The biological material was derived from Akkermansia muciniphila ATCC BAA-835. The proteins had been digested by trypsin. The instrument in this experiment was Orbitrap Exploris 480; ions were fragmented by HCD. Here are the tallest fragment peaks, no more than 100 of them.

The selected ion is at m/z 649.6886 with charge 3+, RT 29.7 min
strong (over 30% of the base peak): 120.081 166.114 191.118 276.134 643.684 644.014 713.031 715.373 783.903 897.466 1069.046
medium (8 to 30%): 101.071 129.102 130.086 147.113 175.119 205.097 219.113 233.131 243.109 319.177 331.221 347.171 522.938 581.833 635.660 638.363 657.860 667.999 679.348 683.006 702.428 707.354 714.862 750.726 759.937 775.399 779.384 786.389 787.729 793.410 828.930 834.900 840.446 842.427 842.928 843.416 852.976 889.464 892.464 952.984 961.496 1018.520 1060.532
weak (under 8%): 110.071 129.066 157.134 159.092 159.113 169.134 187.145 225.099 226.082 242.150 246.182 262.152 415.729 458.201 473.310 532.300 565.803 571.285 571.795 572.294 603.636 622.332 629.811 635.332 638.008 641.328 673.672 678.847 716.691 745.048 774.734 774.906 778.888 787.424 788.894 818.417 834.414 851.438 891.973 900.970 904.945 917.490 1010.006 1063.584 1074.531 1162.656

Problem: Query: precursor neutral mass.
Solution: 1946.044 Da, where the mass equals 3 times (m/z − 1.00728).

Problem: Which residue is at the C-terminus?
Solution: It is lysine (K).

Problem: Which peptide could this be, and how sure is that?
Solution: QNWDKIVGVYRDGGLVK (98%)

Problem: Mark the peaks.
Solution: [(147.11, "y1"), (246.18, "y2"), (473.31, "y5"), (1063.58, "y10"), (532.30, "y10++"), (1162.66, "y11"), (581.83, "y11++"), (702.43, "y13++"), (759.94, "y14++"), (852.98, "y15++"), (243.11, "b2"), (851.44, "b15++"), (900.97, "b16++"), (129.10, "y1-H2O"), (130.09, "y1-NH3"), (225.10, "b2-H2O"), (226.08, "b2-NH3"), (786.39, "b14-NH3++"), (842.43, "b15-H2O++"), (842.93, "b15-NH3++"), (891.97, "b16-H2O++"), (892.46, "b16-NH3++"), (101.07, "a1"), (643.68, "precursor-H2O+++"), (644.01, "precursor-NH3+++"), (159.09, "Imm-W")]

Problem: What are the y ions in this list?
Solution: y1, y2, y5, y10, y11, y13, y14 and y15.

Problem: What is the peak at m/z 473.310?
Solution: It is y5 at m/z 473.310: the last 5 residues (GGLVK), charge 1+.

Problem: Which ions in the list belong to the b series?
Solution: b2, b15 and b16.